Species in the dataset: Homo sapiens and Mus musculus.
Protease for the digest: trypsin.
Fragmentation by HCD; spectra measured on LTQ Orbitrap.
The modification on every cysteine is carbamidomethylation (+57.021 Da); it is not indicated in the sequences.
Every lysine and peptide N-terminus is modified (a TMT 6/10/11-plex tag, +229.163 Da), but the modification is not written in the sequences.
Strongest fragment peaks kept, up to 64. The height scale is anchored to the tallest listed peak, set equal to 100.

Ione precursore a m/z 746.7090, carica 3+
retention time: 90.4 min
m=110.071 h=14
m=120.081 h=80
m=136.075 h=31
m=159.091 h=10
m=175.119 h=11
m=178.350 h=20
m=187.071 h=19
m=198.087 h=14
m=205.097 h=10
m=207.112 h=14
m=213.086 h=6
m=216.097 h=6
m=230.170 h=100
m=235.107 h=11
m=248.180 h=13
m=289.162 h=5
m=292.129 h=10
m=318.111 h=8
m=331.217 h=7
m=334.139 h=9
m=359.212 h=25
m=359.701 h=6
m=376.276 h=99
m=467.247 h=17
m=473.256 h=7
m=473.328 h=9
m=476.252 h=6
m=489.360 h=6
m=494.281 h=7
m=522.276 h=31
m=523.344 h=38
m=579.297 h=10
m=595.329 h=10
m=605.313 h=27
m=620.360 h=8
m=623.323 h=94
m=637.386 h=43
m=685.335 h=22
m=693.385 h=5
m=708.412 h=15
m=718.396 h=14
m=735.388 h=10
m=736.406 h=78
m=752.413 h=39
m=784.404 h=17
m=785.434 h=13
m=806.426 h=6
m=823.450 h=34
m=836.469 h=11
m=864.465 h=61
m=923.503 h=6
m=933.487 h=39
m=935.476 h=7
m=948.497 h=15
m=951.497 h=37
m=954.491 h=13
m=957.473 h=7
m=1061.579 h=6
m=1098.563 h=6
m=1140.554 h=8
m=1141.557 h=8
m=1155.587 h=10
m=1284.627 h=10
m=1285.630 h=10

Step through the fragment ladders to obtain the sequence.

Neutral precursor mass: 2237.105 Da, from m/z 746.7090 at charge 3+.

Beginning at water plus a proton (19.018), read the y ions from the C-terminus:
y1 376.276: +357.258 = K(+229.16)
y2 523.344: +147.068 = F
y3 637.386: +114.042 = N
y4 752.413: +115.027 = D
y5 823.450: +71.037 = A
y6 954.491: +131.041 = M
y 1140.554: +186.063 = a gap that may be W, or A + D, or E + G (this step gives no order)
Gap between the last y ion and the whole peptide (MH+): 1097.56 = unidentified residues

The b series is read from the N-terminus and starts from a proton (1.007):
b1 359.212: +358.205 = E with the terminal +229.16
b2 522.276: +163.064 = Y
b3 623.323: +101.047 = T
b4 736.406: +113.083 = L/I
b5 864.465: +128.059 = Q
b6 951.497: +87.032 = S
b7 1098.563: +147.066 = F
b8 1155.587: +57.024 = G
b9 1284.627: +129.040 = E

For the matched peptide, EYTLQSFGEMADNFK, the calculated mass is 2237.108 Da. The mass differences alone cannot distinguish L from I.

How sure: 99%
Matched peaks: 120.081 F immonium | 136.075 Y immonium | 187.071 GE internal | 198.087 QS-H2O internal | 205.097 FG internal | 207.112 SF-CO internal | 216.097 QS internal | 230.170 cleaved tag | 235.107 SF internal | 292.129 SFG internal | 318.111 GEM internal | 331.217 a1 | 334.139 FGE internal | 359.212 b1 | 376.276 y1 | 476.252 LQSF internal | 494.281 a2 | 522.276 b2 | 523.344 y2 | 595.329 a3 | 605.313 b3-H2O | 620.360 y3-NH3 | 623.323 b3 | 637.386 y3 | 708.412 a4 | 718.396 b4-H2O | 735.388 y4-NH3 | 736.406 b4 | 752.413 y4 | 806.426 y5-NH3 | 823.450 y5 | 836.469 a5 | 864.465 b5 | 923.503 a6 | 933.487 b6-H2O | 951.497 b6 | 954.491 y6 | 1098.563 b7 | 1140.554 y8 | 1141.557 y8 isotope | 1155.587 b8 | 1284.627 b9 | 1285.630 b9 isotope